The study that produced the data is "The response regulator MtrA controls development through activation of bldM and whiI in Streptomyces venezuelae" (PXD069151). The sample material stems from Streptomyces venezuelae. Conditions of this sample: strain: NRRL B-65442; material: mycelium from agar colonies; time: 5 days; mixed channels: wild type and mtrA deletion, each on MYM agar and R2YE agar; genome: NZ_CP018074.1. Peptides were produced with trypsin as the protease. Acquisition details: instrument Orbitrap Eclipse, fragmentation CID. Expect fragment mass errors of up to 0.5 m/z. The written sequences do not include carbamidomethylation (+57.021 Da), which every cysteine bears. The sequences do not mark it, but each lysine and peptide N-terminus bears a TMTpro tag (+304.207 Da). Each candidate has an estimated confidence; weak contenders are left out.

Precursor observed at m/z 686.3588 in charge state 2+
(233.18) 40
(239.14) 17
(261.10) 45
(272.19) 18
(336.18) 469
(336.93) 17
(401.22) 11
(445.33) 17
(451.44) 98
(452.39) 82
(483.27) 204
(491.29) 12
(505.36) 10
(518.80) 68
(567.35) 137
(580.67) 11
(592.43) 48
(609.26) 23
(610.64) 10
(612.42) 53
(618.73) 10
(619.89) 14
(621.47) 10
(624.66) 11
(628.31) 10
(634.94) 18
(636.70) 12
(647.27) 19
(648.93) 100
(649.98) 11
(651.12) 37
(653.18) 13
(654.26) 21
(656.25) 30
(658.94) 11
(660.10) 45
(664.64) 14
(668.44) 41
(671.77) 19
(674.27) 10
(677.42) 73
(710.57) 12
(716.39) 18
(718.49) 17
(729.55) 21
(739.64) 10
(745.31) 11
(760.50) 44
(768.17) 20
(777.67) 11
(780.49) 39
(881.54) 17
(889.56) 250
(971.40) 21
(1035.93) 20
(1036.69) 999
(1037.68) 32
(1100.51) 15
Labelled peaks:
336.18 → y3
483.27 → y4
612.42 → y5
780.49 → y7
592.43 → b3
760.50 → b5
889.56 → b6
1036.69 → b7
677.42 → precursor-H2O 2+
1037.68 → b7 isotope
Candidate peptides:
1. LSSPAEFPYG, almost certain
Mods: only the fixed ones | Molecular formula: C58[13C]7H95N11[15N]2O19 | Theoretical neutral mass: 1370.7043 Da | Precursor error: -0.9 ppm | Cleavages seen: 4 of 9 | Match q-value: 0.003 | From protein: dCTP deaminase, dUMP-forming (dcd, A0A5P2D2E3) | Residues: 154-163 | Termini: one end was not made by the enzyme